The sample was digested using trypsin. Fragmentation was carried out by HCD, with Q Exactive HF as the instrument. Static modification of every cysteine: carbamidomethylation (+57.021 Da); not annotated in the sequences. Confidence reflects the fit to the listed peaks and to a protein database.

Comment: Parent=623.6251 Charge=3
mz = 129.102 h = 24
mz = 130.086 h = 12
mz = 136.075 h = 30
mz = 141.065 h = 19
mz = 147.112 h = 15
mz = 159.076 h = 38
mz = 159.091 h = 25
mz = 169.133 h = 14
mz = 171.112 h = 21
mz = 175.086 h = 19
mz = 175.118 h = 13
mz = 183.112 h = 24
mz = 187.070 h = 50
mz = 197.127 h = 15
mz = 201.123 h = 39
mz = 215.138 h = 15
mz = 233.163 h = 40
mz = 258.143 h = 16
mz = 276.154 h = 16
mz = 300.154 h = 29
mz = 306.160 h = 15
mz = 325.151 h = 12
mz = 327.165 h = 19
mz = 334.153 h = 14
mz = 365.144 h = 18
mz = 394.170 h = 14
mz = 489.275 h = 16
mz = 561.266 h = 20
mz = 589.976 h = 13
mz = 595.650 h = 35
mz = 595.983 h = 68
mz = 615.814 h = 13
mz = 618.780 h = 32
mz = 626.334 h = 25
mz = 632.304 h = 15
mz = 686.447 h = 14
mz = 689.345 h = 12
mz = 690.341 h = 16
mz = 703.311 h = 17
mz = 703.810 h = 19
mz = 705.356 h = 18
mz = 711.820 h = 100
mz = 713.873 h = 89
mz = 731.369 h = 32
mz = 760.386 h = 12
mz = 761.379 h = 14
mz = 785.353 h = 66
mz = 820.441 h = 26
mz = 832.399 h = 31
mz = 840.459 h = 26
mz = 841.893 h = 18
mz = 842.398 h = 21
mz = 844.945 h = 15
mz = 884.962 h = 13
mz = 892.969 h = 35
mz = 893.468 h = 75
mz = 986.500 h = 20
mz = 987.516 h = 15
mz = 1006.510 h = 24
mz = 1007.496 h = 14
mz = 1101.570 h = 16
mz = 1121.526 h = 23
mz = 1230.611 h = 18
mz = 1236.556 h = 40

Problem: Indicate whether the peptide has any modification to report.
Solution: Modifications to report: none.

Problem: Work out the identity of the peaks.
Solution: {"711.820": "y(12) 2+", "785.353": "y(13) 2+", "187.070": "b(2)", "1236.556": "y(11)", "159.076": "a(2)", "618.780": "y(11) 2+", "300.154": "b(3)", "820.441": "y(7)", "159.091": "immonium W", "129.102": "y(1)-H2O", "1121.526": "y(10)", "842.398": "y(14) 2+ isotope", "561.266": "y(10) 2+", "703.810": "y(12)-NH3 2+ isotope", "841.893": "y(14) 2+", "703.311": "y(12)-NH3 2+", "276.154": "y(2)", "258.143": "y(2)-H2O", "147.112": "y(1)", "130.086": "y(1)-NH3"}

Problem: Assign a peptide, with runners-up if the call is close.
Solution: {"GELFWDDGESKDTIEK": "secure"}
Likely co-fragmented peptide: VASSVPVENFTIHGGLSR/3 at m/z 624.00, with b(2) 171.112, y(1) 175.118, y(5) 489.275, y(6) 626.334, y(10) 1101.570, y(11) 1230.611